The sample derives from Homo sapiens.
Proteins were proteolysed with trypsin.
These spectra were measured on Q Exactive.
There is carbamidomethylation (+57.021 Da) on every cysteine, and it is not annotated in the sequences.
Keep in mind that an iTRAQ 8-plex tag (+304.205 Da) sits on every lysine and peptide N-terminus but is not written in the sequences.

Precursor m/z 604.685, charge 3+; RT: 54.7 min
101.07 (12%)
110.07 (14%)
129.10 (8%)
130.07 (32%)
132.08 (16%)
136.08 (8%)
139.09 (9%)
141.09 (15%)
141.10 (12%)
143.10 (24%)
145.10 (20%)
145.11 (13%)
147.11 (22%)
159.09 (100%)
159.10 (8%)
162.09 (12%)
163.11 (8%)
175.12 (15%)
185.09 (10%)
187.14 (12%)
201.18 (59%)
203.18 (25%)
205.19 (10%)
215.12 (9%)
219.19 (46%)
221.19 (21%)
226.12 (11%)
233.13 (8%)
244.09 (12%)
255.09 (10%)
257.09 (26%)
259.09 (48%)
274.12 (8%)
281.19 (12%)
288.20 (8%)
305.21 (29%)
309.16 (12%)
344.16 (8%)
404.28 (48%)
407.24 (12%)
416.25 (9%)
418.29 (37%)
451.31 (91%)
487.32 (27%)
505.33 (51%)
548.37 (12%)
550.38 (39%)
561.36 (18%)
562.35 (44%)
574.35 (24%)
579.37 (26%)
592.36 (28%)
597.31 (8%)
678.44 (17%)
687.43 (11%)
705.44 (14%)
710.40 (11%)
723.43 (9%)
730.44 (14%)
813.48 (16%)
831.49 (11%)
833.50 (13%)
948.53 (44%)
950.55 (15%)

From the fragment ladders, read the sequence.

A neutral mass of 1811.033 Da follows from the precursor at m/z 604.685 with charge 3+.

y series (read from the C-terminus; start 19.018, water plus a proton):
y1 451.31: +432.29 = K(+304.21)
y2 579.37: +128.06 = Q
y3 678.44: +99.07 = V
MH+ exceeds the last y ion by 1133.60, corresponding to a gap, not read here

b ions read from the N-terminal end; the starting point is a proton (1.007):
b1 404.28: +403.27 = V with the terminal +304.21
b2 505.33: +101.05 = T
b3 592.36: +87.03 = S
b4 705.44: +113.08 = L/I
b5 833.50: +128.06 = Q
b6 948.53: +115.03 = D

Joining the ladders at b 948.53 and y 678.44: 186.08 = W

The match is the peptide VTSIQDWVQK. Its calculated mass is 1811.040 Da. The steps do not tell L from I, so the letters chosen there are not shown by the ladders.

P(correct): 99%
Peak assignments:
- Q immonium, 101.07
- W immonium, 159.09
- whole tag, 305.21
- b1, 404.28
- y1, 451.31
- b2-H2O, 487.32
- b2, 505.33
- y2-H2O, 561.36
- y2-NH3, 562.35
- b3-H2O, 574.35
- y2, 579.37
- b3, 592.36
- y3, 678.44
- b4-H2O, 687.43
- b4, 705.44
- b5, 833.50
- b6, 948.53